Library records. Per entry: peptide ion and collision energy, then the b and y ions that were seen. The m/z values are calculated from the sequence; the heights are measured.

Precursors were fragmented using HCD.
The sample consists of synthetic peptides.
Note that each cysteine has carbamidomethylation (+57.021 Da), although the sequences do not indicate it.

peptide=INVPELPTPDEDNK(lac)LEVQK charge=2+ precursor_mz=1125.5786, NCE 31
147.113[5.9] (y1)
228.134[100.0] (b2)
275.171[12.8] (y2)
327.203[21.9] (b3)
374.240[14.5] (y3)
424.255[2.3] (b4)
503.282[14.0] (y4)
553.298[17.8] (b5)
616.366[9.6] (y5)
666.382[52.5] (b6)
693.841[4.7] (y11^2)
744.365[4.6] (y12^2)
792.891[13.7] (y13^2)
816.483[1.6] (y6)
849.433[20.6] (y14^2)
874.441[4.1] (b15^2)
930.525[14.8] (y7)
962.481[59.0] (y16^2)
1012.015[11.9] (y17^2)
1045.552[2.7] (y8)
1052.526[1.9] (b18^2)
1069.037[1.0] (y18^2)
1174.595[4.3] (y9)
1320.632[2.2] (b12)
1386.675[49.5] (y11)
1487.722[5.4] (y12)
1584.775[70.2] (y13)
1697.859[3.7] (y14)
1826.902[0.9] (y15)
1876.917[1.0] (b16)
1923.955[11.8] (y16)

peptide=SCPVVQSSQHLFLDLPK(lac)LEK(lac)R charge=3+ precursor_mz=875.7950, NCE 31
175.119[13.4] (y1)
375.235[9.3] (y2)
457.769[4.8] (y6^2)
504.278[5.0] (y3)
817.478[22.4] (y5)
904.954[99.1] (b16^2)
914.531[100.0] (y6)
934.517[9.7] (y14^2)
1005.012[21.7] (b17^2)
1027.615[49.0] (y7)
1091.597[20.1] (y17^2)
1142.642[27.9] (y8)
1189.658[78.2] (y19^2)
1255.726[27.1] (y9)
1402.794[9.3] (y10)
1652.937[28.6] (y12)
1955.060[2.9] (y15)

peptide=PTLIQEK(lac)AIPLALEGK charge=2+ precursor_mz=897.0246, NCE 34
147.113[14.3] (y1)
199.108[27.7] (b2)
204.134[23.1] (y2)
312.192[47.7] (b3)
333.177[14.1] (y3)
425.276[13.9] (b4)
446.261[17.8] (y4)
517.298[18.0] (y5)
553.334[9.4] (b5)
630.382[4.1] (y6)
682.377[8.5] (b6)
727.435[100.0] (y7)
840.519[11.9] (y8)
911.556[15.8] (y9)
953.530[10.9] (b8)
1066.614[4.2] (b9)
1111.672[11.7] (y10)
1240.715[12.8] (y11)
1368.773[7.9] (y12)
1481.857[3.2] (y13)

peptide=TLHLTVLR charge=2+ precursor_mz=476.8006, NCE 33
175.119[31.3] (y1)
215.139[5.5] (b2)
288.203[4.6] (y2)
352.198[14.0] (b3)
369.735[98.8] (y6^2)
426.277[2.8] (y7^2)
601.403[100.0] (y5)
738.462[69.4] (y6)

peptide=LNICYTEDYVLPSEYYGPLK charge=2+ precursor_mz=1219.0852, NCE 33
147.113[5.5] (y1)
228.134[53.6] (b2)
260.197[4.4] (y2)
341.218[16.8] (b3)
357.250[12.5] (y3)
414.271[37.4] (y4)
501.249[3.7] (b4)
577.334[28.1] (y5)
664.312[4.0] (b5)
740.398[18.8] (y6)
869.440[5.0] (y7)
956.472[6.6] (y8)
1053.525[100.0] (y9)
1166.609[42.9] (y10)
1172.493[2.5] (b9)
1265.678[18.4] (y11)
1428.741[11.1] (y12)
1543.768[9.5] (y13)
1672.810[3.8] (y14)
1773.858[10.5] (y15)

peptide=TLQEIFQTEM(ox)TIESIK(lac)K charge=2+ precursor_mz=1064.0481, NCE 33
147.113[32.2] (y1)
215.139[17.5] (b2)
343.198[4.0] (b3)
347.229[100.0] (y2)
460.313[54.3] (y3)
472.240[7.1] (b4)
585.324[7.5] (b5)